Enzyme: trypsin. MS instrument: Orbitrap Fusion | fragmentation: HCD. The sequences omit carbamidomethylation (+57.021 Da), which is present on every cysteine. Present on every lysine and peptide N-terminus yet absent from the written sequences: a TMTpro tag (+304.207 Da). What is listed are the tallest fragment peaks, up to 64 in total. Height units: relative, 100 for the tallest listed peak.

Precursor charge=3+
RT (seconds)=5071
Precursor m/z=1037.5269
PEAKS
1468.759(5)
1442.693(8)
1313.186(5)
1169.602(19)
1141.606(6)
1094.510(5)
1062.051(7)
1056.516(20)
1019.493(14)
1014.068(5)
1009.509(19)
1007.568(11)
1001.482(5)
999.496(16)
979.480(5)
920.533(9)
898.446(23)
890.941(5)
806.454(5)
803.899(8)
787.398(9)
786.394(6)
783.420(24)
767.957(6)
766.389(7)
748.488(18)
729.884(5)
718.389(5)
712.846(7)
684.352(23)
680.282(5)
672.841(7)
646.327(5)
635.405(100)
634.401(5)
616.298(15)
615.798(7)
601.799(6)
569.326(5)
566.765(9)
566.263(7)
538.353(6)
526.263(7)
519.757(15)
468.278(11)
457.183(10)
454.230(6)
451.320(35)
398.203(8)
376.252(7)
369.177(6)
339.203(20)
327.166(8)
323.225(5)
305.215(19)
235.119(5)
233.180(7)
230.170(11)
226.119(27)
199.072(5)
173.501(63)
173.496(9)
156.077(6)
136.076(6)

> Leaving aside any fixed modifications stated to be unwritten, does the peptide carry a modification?
No modification to report.

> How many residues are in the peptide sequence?
A total of 24 residues.

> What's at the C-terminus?
K, that is, lysine.

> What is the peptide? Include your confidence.
YTDVDTGLGTDLSMTTQSGDLPSK
Confidence in the match: 99%
Not ruled out: none in contention

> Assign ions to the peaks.
451.320: y1+ +K | 538.353: y2+ +S | 635.405: y3+ +P | 748.488: y4+ +L | 920.533: y6+ +GD | 1007.568: y7+ +S | 1468.759: y11+ | 468.278: b1+ +Y | 569.326: b2+ +T | 684.352: b3+ +D | 783.420: b4+ +V | 898.446: b5+ +D | 999.496: b6+ +T | 1056.516: b7+ +G | 1169.602: b8+ +L | 1442.693: b11+ +GTD | 1141.606: a8+ | 136.076: imm Y | 305.215: whole tag

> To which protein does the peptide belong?
Voltage-dependent P/Q-type calcium channel subunit alpha-1A (Cacna1a, P54282), residues 2122 to 2145 (shared; other genes: 1).

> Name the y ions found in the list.
y1, y2, y3, y4, y6, y7 and y11.

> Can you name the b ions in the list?
b1, b2, b3, b4, b5, b6, b7, b8 and b11.

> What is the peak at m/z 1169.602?
Assignment for m/z 1169.602: b8+, i.e. the first 8 residues (YTDVDTGL), charge 1+.